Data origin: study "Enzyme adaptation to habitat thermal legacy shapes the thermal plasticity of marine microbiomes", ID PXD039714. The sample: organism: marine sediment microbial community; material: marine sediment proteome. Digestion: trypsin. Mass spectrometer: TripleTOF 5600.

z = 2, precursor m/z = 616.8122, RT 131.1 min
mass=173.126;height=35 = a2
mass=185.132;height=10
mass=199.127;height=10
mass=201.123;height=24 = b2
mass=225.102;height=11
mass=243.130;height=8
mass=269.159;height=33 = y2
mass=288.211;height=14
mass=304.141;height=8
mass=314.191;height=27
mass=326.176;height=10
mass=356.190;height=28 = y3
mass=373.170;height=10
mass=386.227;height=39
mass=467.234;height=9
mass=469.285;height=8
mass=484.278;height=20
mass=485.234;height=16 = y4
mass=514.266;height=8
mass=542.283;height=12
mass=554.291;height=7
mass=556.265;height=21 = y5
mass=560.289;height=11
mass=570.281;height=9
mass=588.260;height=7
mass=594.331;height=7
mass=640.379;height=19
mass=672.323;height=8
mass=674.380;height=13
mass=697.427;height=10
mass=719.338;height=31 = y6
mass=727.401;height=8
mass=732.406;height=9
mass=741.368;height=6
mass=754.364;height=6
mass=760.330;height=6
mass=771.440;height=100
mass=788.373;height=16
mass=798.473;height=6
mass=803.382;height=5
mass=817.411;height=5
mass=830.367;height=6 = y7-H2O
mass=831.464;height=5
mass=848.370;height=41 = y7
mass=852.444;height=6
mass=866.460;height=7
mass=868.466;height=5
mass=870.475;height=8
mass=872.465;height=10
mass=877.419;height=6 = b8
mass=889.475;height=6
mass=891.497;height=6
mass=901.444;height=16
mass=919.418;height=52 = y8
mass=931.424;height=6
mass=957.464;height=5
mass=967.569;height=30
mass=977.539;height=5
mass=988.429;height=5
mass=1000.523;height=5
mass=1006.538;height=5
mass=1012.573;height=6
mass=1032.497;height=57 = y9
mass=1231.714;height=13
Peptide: SILAEYAESHL 0.99
Modifications: none | Chemical formula: C55H85N13O19 | Calculated monoisotopic mass: 1231.6085 Da | Error: +1.1 ppm | Matched intensity: 36% | Precursor neutral mass: 1231.610 Da